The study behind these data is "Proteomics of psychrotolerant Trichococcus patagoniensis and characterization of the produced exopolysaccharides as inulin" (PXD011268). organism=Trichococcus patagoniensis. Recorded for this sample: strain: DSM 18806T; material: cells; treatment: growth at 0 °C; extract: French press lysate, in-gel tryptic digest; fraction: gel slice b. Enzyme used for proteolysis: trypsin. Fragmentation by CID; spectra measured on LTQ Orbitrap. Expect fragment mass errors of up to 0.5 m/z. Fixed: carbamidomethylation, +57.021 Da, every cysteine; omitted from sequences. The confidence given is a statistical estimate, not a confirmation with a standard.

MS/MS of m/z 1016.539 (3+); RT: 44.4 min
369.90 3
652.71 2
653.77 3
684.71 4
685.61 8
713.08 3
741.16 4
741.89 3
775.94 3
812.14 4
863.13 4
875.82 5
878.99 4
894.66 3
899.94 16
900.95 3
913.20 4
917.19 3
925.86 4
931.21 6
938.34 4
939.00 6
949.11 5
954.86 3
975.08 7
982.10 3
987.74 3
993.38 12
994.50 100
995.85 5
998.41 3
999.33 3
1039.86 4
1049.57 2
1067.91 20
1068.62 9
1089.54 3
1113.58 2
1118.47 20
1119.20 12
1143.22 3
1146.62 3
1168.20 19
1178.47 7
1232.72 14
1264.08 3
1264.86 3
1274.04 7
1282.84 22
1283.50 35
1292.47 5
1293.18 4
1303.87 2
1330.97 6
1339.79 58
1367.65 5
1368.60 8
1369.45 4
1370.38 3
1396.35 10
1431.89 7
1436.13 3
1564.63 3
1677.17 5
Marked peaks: y14++ (775.94); y18++ (975.08); y20++ +GE (1067.91); y21++ +T (1118.47); y22++ +V (1168.20); y23++ +E (1232.72); y24++ +T (1283.50); y25++ +I (1339.79); y26++ +I (1396.35); y27++ +A (1431.89)
Plausible peptides:
* GQAIITEVTGEVVSIDESASDRSKEVTVK - 0.99
Modified residues: none | Formula: C128H219N35O50 | Calculated mass: 3046.5670 Da | Matched intensity: 35% | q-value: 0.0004 | Protein: DNA-directed RNA polymerase subunit beta' (rpoC, A0A2T5IJC0) | Protein positions: 967-995 | Measured neutral mass: 3046.595 Da